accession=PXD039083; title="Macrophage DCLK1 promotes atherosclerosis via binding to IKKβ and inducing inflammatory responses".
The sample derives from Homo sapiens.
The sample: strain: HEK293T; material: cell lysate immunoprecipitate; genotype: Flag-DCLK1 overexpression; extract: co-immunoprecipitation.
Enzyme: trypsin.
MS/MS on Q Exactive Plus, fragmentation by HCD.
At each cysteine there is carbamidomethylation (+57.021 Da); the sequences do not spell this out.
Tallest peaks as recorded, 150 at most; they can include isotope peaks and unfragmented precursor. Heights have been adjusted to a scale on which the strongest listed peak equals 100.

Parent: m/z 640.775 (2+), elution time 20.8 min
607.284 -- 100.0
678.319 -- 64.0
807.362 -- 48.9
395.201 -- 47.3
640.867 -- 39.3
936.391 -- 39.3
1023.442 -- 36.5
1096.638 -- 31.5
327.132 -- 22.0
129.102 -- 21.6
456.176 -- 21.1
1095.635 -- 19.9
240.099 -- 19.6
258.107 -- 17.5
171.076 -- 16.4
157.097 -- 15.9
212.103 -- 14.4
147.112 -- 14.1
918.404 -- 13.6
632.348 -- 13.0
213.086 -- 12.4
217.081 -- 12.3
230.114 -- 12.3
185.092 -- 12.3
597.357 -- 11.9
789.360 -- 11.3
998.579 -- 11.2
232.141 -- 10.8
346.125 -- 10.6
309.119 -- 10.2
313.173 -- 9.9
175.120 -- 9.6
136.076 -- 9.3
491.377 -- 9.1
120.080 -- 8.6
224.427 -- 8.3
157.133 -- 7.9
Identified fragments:
- 175.120: y1
- 232.141: y2
- 395.201: y3
- 607.284: y5
- 678.319: y6
- 807.362: y7
- 936.391: y8
- 1023.442: y9
- 171.076: b2
- 258.107: b3
- 789.360: y7-18
- 918.404: y8-18
- 240.099: b3-18
- 327.132: b4-18
- 456.176: b5-18
- 230.114: a3
- 185.092: PD-28 internal
- 213.086: PD internal
- 217.081: SE internal
- 346.125: SEE internal
- 136.076: imm Y
Rank 1: (+42.01)-AGSSEEAPDYGR (prob. 99%)
Modifications: acetylation on the N-terminus
Elemental formula: C52H77N15O23
Calculated monoisotopic mass: 1279.5317 Da
Explained intensity: 69%
Bonds covered: 9 of 11
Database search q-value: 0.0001
Protein match: Phosphoribosyltransferase domain-containing protein 1 (PRTFDC1, Q9NRG1)
Position in protein: 2-13
Protein's organism: Homo sapiens
Order not shown by the fragments: A1-G2, P8-D9